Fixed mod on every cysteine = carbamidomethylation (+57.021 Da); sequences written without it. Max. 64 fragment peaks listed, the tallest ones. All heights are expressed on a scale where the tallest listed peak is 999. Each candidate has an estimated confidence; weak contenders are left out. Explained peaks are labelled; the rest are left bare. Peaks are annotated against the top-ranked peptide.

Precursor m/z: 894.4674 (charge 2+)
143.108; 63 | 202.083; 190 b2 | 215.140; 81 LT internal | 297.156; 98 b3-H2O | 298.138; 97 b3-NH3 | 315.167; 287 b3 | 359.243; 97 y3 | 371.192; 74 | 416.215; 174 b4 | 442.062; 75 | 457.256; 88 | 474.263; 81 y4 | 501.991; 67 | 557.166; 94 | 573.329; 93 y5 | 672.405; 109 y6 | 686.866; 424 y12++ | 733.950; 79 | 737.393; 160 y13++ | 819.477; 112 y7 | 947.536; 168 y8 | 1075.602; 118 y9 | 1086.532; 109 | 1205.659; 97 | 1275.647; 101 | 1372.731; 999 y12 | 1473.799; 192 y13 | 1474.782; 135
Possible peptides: {"NSLTPAEQQFVVDAIR": "high"}
PTMs: none | Monoisotopic mass: 1786.9214 Da | Precursor error: -0.6 ppm | Share of listed intensity explained: 78% | Bond coverage: 10 of 15 | Peptide ends: one end was not made by the enzyme | Order taken from the database: N1-S2, P5-E7, A14-R16

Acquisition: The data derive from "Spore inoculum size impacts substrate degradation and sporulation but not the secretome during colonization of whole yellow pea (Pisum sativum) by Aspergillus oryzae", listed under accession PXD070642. Species in the dataset: Lathyrus oleraceus and Aspergillus oryzae RIB40. Experimental condition: material: aqueous extract of colonized pea; time: 7 days; medium: whole yellow pea (solid-state fermentation). Peptides were generated by digestion with trypsin. Run on Orbitrap Exploris 480.